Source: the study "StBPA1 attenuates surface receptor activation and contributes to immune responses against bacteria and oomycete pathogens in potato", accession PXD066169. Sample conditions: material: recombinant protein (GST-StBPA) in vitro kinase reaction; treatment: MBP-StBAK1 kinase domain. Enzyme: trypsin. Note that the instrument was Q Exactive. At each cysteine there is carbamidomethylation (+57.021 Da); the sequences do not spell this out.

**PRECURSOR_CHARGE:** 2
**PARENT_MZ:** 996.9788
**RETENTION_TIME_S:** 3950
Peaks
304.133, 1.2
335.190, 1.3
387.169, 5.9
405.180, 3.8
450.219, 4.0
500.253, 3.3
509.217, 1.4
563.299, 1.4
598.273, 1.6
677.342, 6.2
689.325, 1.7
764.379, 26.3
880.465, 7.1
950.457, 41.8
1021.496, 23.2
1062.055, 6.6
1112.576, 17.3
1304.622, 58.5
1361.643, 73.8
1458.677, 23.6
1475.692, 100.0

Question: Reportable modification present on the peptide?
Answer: None.

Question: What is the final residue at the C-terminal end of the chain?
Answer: The residue is lysine (K).

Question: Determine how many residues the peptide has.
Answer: 18 amino acid residues.

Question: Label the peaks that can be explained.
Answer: {"y3": 335.190, "y4": 450.219, "y5": 563.299, "y6": 677.342, "y7": 764.379, "y8": 950.457, "y9": 1021.496, "y11": 1304.622, "y12": 1361.643, "y13": 1475.692, "b3": 304.133, "b4": 405.180, "b7": 689.325, "y13-NH3": 1458.677, "b4-H2O": 387.169, "b5-H2O": 500.253}

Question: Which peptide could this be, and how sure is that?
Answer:
* TAMTINGPWAWSNIDTSK, 0.99

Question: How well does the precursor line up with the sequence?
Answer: The error is +1.0 ppm relative to the theoretical m/z of 996.9778.